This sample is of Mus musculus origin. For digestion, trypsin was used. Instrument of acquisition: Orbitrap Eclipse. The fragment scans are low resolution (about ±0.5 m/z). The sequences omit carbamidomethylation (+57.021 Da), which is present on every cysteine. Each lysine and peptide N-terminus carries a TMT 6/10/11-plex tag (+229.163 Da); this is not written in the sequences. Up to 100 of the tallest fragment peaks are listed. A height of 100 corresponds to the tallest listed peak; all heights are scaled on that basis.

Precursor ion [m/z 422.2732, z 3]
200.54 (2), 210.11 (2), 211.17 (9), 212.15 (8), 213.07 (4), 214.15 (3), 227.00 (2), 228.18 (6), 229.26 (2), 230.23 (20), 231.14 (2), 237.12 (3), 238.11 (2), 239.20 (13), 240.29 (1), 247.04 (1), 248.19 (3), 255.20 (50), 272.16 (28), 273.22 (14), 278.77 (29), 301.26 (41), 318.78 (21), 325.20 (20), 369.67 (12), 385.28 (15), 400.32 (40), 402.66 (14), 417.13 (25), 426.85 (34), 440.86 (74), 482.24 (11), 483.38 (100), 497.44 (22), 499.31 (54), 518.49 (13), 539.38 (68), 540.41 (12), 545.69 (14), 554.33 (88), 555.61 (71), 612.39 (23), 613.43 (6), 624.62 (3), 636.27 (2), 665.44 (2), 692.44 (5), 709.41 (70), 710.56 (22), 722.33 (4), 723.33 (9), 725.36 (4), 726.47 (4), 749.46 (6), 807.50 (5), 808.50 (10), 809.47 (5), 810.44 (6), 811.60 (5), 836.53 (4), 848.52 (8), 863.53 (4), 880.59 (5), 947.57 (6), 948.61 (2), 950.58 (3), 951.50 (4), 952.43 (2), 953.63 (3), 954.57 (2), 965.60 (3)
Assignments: 255.20 y2-NH3, 272.16 y2, 278.77 b3++, 301.26 b1, 385.28 y3, 400.32 b2, 440.86 b6++, 482.24 y4-NH3, 497.44 b7++, 499.31 y4, 539.38 b3-NH3, 540.41 b3-NH3 iso1, 545.69 b8++, 612.39 y5, 613.43 y5 iso1, 692.44 y6-NH3, 709.41 y6, 710.56 y6 iso1, 749.46 b5-NH3, 848.52 y7-NH3, 863.53 b6-NH3, 880.59 b6, 947.57 y8-NH3, 948.61 y8-NH3 iso1
Top hit: AVRPLNLPR
Estimated probability: 0.99
PTMs: only the fixed ones; Theoretical neutral mass: 1263.7978 Da; Precursor mass error: -0.0 ppm; Backbone bonds with an ion: 8 of 8; Neutral mass: 1263.798 Da; Stretches of unproven order: none